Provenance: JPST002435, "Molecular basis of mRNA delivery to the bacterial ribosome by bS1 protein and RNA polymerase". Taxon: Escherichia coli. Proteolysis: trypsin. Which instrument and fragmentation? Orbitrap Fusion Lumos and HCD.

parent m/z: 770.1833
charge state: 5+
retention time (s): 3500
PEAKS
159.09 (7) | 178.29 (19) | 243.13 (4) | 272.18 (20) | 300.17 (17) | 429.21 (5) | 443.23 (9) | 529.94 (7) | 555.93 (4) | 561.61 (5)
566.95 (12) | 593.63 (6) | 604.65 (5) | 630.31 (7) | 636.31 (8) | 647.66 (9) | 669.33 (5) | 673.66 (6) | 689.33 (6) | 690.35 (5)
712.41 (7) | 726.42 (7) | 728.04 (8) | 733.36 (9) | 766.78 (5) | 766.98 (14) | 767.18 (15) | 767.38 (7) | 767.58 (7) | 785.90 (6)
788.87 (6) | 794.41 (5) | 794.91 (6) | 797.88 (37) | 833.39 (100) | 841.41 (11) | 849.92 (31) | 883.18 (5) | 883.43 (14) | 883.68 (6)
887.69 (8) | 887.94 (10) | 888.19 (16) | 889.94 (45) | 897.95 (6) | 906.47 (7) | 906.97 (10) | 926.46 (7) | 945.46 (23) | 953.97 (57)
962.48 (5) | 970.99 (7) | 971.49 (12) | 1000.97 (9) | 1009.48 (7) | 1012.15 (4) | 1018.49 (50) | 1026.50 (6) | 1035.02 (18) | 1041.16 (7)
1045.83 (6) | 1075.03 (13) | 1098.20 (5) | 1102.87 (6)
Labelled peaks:
  833.39 y13++
  953.97 y15++
  1018.49 y16++
  889.94 y14++
  797.88 y12++
  849.92 b14++
  945.46 y15-NH3++
  272.18 a2
  1035.02 b17++
  300.17 b2
  767.18 precursor-NH3^5 M+2
  766.98 precursor-NH3^5 M+1
  1075.03 y17++
  971.49 b16++ M+1
  841.41 b14-NH3++
  906.97 b15++ M+1
  733.36 y11++
  636.31 y15+++
  767.38 precursor-NH3^5 M+3
  1009.48 y16-H2O++
  159.09 imm. W
  970.99 b16++
  906.47 b15++
  712.41 b6
  1026.50 b17-NH3++
  785.90 b13++
  788.87 y12-H2O++
  593.63 y14+++
  689.33 y5
  897.95 b15-NH3++
  1045.83 y25+++
  429.21 b3
  669.33 y10++
  766.78 precursor-NH3^5
  962.48 b16-NH3++
  555.93 y13+++
  243.13 internal-LE
  1012.15 y24+++
Call: WLELGLTDE[+14.0157]EKQNQLEQLAEQYDELKHEFEK
Certainty: 10%
Competing matches: WLELGLTDEE[+14.0157]KQNQLEQLAEQYDELKHEFEK (confidence 10%); WLE[+14.0157]LGLTDEEKQNQLEQLAEQYDELKHEFEK (confidence 10%)
The fragments leave the site open.